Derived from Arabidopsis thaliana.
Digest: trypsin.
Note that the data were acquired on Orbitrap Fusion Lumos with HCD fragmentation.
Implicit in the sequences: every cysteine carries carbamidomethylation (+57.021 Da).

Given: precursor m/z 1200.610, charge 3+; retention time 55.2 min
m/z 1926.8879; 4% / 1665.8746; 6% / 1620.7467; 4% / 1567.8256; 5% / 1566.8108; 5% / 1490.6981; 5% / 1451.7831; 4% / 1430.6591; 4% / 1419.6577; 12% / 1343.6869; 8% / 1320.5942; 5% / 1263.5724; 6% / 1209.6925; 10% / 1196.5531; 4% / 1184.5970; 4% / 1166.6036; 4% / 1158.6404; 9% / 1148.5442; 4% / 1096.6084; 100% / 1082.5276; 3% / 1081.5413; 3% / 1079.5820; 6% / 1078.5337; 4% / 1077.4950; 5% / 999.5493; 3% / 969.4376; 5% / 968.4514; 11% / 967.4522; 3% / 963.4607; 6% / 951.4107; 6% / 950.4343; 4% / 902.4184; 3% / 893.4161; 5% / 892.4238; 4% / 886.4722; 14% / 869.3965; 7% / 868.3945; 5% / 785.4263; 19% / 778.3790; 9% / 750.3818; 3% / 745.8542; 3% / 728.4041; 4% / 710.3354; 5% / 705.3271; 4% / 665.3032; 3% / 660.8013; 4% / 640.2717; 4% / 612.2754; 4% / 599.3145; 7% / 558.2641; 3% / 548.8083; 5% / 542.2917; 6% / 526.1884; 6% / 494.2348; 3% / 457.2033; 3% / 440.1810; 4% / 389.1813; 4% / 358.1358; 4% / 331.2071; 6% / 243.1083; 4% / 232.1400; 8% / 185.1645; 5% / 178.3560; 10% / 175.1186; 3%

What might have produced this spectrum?
HAGDLGNINANADGVAETTIVDNQIPLTGPNSVVGR
Confidence: 99%

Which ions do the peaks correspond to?
175.1186: y_1
232.1400: y_2
331.2071: y_3
728.4041: y_7
785.4263: y_8
886.4722: y_9
999.5493: y_10
1096.6084: y_11
548.8083: y_11^2
1209.6925: y_12
1451.7831: y_14
1566.8108: y_15
1665.8746: y_16
494.2348: b_5
665.3032: b_7
778.3790: b_8
892.4238: b_9
963.4607: b_10
1077.4950: b_11
1148.5442: b_12
1263.5724: b_13
1320.5942: b_14
660.8013: b_14^2
1419.6577: b_15
710.3354: b_15^2
1490.6981: b_16
745.8542: b_16^2
1079.5820: y_11-NH3
902.4184: b_19-H2O^2
243.1083: NQ internal
358.1358: DNQ internal
457.2033: VDNQ internal
1567.8256: y_15 isotope

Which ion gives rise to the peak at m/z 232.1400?
m/z 232.1400 is y_2: the last 2 residues (GR), charge 1+.

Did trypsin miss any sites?
No site was missed.

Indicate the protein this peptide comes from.
Superoxide dismutase [Cu-Zn] 2, chloroplastic (CSD2, O78310), residues 142 to 177.

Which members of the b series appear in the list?
b5, b7, b8, b9, b10, b11, b12, b13, b14, b15 and b16.